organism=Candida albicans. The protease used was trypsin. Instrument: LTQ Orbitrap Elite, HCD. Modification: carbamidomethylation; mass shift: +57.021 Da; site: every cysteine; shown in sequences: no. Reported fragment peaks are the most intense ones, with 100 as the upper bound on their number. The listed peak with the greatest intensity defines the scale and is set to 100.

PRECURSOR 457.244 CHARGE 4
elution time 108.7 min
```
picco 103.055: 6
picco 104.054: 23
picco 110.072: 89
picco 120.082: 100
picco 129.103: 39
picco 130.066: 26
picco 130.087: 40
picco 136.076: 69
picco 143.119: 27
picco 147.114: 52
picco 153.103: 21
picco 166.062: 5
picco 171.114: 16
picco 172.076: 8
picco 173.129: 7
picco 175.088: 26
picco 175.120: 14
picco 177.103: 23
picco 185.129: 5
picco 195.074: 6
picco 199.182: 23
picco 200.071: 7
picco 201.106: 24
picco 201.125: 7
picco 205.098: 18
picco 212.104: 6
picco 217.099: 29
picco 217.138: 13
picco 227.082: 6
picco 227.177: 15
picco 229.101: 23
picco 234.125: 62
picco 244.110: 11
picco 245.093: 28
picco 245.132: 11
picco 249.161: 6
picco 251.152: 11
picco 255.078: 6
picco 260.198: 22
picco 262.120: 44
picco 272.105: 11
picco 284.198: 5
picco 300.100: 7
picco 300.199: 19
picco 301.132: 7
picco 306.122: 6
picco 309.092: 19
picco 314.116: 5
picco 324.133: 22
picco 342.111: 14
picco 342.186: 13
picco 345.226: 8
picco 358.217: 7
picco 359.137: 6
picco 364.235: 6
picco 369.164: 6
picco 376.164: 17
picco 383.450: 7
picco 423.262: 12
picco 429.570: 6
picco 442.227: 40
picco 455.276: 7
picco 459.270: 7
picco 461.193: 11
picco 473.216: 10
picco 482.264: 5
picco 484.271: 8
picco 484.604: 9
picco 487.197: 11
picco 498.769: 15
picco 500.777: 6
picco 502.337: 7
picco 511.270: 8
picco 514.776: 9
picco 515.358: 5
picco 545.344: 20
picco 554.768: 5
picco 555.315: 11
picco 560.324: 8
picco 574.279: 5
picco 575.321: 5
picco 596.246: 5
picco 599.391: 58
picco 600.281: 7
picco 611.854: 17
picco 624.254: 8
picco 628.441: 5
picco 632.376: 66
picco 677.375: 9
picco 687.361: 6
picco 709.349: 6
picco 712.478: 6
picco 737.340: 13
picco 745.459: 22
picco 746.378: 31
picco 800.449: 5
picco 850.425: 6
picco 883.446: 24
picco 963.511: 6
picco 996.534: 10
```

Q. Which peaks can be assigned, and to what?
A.
120.082	immonium F
110.072	immonium H
136.076	immonium Y
234.125	a2
147.114	y1
262.120	b2
130.087	y1-NH3
442.227	y7^2
129.103	y1-H2O
245.093	b2-NH3
201.106	internal PM-CO
883.446	y7
199.182	internal LL-CO
229.101	internal PM
104.054	immonium M
260.198	y2
324.133	internal HGE
376.164	b3
611.854	y10^2
227.177	internal LL
498.769	y8^2
217.138	internal ML-CO
342.186	internal PML
423.262	y3
251.152	internal LH
245.132	internal ML
555.315	y9^2
461.193	internal HGEH
244.110	b2-H2O
487.197	internal GEHY
996.534	y8
473.216	b4
484.604	y12^3 iso1
677.375	y11^2
560.324	y4
484.271	y12^3
358.217	internal MLL
301.132	internal HY
212.104	internal NP
306.122	internal HGE-H2O
359.137	b3-NH3
364.235	internal LLH

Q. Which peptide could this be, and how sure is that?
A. NFNPMLLLHGEHYLK
Certainty: 99%
Runners-up: n/a

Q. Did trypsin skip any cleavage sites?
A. None.

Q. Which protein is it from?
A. Peroxisomal hydratase-dehydrogenase-epimerase (FOX2, A0A1D8PJ13), residues 691 to 705.

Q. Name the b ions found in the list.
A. b2, b3 and b4.